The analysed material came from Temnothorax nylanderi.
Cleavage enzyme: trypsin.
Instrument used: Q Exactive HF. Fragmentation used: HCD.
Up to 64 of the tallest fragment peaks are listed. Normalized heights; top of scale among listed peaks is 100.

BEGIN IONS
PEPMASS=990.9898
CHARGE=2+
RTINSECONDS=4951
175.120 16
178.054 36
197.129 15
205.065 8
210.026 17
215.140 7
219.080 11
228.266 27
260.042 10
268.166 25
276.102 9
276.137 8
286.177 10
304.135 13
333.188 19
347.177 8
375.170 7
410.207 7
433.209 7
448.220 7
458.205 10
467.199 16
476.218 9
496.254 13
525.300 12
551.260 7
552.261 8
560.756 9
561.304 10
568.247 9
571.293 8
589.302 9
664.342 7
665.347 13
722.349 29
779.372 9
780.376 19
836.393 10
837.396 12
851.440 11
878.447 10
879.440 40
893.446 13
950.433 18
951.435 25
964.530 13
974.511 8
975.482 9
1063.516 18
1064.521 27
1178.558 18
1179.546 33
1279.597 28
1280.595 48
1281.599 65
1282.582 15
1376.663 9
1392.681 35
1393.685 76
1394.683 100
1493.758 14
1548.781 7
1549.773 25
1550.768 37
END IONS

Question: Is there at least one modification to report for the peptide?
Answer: The answer is yes: oxidation on M4.

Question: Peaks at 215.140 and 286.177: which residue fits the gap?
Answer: Spacing 71.037 -> alanine (A), residue mass 71.037.

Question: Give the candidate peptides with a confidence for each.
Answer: LTAM(ox)GVLTDINNPEYSAR
Assignment confidence: 0.99

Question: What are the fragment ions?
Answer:
  175.120 y(1)
  197.129 b(2)-H2O
  215.140 b(2)
  268.166 b(3)-H2O
  276.102 internal AM(ox)G
  286.177 b(3)
  304.135 internal M(ox)GV
  333.188 y(3)
  375.170 internal AM(ox)GV
  433.209 b(4)
  496.254 y(4)
  571.293 b(6)-H2O
  589.302 b(6)
  722.349 y(6)
  836.393 y(7)
  950.433 y(8)
  1063.516 y(9)
  1178.558 y(10)
  1279.597 y(11)
  1392.681 y(12)
  1548.781 y(14)

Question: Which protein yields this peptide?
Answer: Transferrin (LOC112464593, A0A6J1R3S6, Temnothorax curvispinosus), residues 154 to 171; it is shared, with other genes numbering 1.